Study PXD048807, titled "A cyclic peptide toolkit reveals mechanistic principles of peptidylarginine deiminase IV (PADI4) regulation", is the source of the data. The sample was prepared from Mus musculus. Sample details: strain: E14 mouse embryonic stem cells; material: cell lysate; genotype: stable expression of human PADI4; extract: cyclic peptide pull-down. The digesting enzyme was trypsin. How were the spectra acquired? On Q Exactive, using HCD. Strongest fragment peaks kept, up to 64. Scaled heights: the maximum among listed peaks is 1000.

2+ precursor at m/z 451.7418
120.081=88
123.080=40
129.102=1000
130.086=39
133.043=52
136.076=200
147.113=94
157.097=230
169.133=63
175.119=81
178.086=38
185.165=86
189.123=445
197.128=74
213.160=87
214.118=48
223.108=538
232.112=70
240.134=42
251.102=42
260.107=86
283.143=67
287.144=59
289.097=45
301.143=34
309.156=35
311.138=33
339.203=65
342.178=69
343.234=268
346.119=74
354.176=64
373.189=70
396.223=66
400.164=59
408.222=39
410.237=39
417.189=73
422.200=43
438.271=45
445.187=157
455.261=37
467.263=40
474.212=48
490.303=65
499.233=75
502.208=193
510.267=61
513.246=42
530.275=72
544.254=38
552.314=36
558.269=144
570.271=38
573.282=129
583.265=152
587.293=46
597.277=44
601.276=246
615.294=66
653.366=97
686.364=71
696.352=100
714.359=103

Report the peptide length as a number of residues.
Peptide length = 10 residues.

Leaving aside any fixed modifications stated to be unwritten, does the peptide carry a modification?
Yes, report carbamidomethylation on C6.

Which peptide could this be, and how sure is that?
GVGGAC(+57.02)VLVA (99%)

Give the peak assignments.
189.123 y2, 157.097 b2, 214.118 b3, 342.178 b5, 502.208 b6, 601.276 b7, 714.359 b8, 583.265 b7-H2O, 696.352 b8-H2O, 129.102 a2, 474.212 a6, 573.282 a7, 686.364 a8, 289.097 internal GAC(+57.02), 346.119 internal GGAC(+57.02), 373.189 internal C(+57.02)VL, 133.043 C(cam) immonium